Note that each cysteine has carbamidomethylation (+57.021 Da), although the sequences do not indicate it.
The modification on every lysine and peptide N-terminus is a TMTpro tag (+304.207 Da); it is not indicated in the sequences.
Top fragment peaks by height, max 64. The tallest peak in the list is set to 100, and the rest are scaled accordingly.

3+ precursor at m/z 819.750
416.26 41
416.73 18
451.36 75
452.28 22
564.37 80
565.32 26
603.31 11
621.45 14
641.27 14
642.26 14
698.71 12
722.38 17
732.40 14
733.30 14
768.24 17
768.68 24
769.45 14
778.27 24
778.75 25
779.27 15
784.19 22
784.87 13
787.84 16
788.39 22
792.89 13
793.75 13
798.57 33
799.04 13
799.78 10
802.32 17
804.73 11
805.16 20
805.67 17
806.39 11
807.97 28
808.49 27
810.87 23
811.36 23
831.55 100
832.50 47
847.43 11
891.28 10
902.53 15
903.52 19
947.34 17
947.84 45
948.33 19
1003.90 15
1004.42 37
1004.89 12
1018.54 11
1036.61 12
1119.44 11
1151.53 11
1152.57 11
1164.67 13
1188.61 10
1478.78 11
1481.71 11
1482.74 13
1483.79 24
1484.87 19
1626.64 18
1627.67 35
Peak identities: y1 +K (451.36), y2 +L (564.37), y5 +PGL (831.55), y5²⁺ (416.26), y6 +A (902.53), b6 (903.52), b9²⁺ +SQY (641.27), b10²⁺ +N (698.71), b11²⁺ +C (778.75), b12 +A (1626.64), b14²⁺ +PG (891.28), b15²⁺ +L (947.84), b16²⁺ +L (1004.42), y1 M+1 (452.28), y2 M+1 (565.32), y5 M+1 (832.50)
Match: SSYGGM[Oxidation]SQYNCAPGLLK, probability 90%
Chemical formula: C94[13C]14H171N23[15N]4O33S2
Matched intensity: 43%
Protein match: Forkhead box protein O1 (FOXO1, Q12778)
Measured neutral mass: 2456.228 Da

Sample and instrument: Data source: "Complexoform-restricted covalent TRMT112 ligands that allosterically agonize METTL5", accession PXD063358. Sample origin: Homo sapiens. Experimental condition: strain: Ramos; material: cells; extract: streptavidin enrichment of probe-labelled proteins (protein-directed ABPP); method: TMT multiplex, MS3, Orbitrap; multiplexed conditions: DMSO or competitors FWG-1A, FWG-1B, FWG-2A, FWG-2B (50 µM, 3 h) followed by alkyne probes FWG-3A, FWG-3B, FWG-4A, FWG-4B (10 µM, 1 h); fraction: 09. Proteins were proteolysed with trypsin. MS/MS fragmentation: CID. Expect fragment mass errors of up to 0.5 m/z.